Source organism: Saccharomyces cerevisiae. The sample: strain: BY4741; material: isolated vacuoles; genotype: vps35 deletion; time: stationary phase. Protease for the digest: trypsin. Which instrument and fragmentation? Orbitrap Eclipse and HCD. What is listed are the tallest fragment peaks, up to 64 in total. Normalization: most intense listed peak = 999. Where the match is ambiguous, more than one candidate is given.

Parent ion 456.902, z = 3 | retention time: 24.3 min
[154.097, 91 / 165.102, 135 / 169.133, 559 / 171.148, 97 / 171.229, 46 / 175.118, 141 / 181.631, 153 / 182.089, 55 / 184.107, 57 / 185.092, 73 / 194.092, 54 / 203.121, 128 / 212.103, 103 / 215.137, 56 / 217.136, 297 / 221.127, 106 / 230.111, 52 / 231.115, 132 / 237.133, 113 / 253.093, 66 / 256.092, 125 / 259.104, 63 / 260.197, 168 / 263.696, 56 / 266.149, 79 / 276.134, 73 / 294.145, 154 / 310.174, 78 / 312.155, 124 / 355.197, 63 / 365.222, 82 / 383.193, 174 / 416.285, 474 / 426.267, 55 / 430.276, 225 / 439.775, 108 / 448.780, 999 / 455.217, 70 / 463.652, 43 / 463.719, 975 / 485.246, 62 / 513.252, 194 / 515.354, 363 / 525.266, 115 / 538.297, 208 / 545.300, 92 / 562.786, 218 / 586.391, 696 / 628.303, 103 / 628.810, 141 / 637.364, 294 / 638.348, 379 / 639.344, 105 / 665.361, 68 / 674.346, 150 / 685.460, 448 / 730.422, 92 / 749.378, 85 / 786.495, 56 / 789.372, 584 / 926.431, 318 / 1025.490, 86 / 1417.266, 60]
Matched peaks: 175.118: y1 +R, 430.276: y4 +GVV, 545.300: y5 +N(+0.98), 674.346: y6 +E, 789.372: y7 +D, 926.431: y8 +H, 463.719: y8^2+, 1025.490: y9 +V, 513.252: y9^2+, 562.786: y10^2+ +V, 628.303: y11^2+ +M, 217.136: a2, 628.810: y11^2+ isotope
ID: LMVVHDEN(+0.98)GVVR
Chance of being right: 0.99
Modifications: deamidation on N8
Calculated monoisotopic mass: 1367.6867 Da
Explained intensity: 30%
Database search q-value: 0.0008
Neutral mass: 1367.684 Da
Residues the ladder does not order: G9-V11